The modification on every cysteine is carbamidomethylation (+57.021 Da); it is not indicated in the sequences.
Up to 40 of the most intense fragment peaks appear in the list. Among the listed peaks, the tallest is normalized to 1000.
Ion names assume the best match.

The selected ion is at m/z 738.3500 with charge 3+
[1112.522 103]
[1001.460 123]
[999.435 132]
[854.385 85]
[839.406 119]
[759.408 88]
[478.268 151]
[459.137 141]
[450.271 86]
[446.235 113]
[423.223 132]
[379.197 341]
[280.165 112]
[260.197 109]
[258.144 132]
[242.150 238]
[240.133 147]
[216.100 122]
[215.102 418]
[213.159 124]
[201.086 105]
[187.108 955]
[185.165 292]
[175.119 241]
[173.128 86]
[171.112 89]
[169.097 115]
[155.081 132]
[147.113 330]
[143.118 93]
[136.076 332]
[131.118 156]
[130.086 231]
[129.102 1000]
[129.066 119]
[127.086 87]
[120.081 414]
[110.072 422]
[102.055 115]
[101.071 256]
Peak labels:
| m/z | ion |
|---|---|
| 147.113 | y1 +K |
| 423.223 | y3 +FE |
| 839.406 | y6 +CQK |
| 999.435 | y7 +C |
| 1112.522 | y8 +L |
| 215.102 | b2 +DV |
| 129.102 | y1-H2O |
| 130.086 | y1-NH3 |
| 258.144 | y2-H2O |
| 187.108 | a2 |
| 101.071 | imm. Q |
| 102.055 | imm. E |
| 120.081 | imm. F |
Best candidate: DVLQAETSQQLCCQKFEK as its M+1 isotope
Probability correct: 85%
Close rivals: other, probability 15%
Modifications: only the fixed ones | Calculated mass: 2211.0300 Da | Share of listed intensity explained: 51% | Backbone bonds with an ion: 6 of 17 | From protein: Sorting nexin-6 (SNX6, Q9UNH7) | Protein positions: 336-353 | Species: Homo sapiens | Order not shown by the fragments: D1-V2, L3-Q10, C13-K15, F16-E17

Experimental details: Sample organism: Homo sapiens. Sample details: material: primary fibroblasts; treatment: interleukin 1-beta; extract: cytoplasmic fraction; method: Q Exactive, data-dependent, label-free. enzyme=trypsin. Fragmentation was carried out by HCD.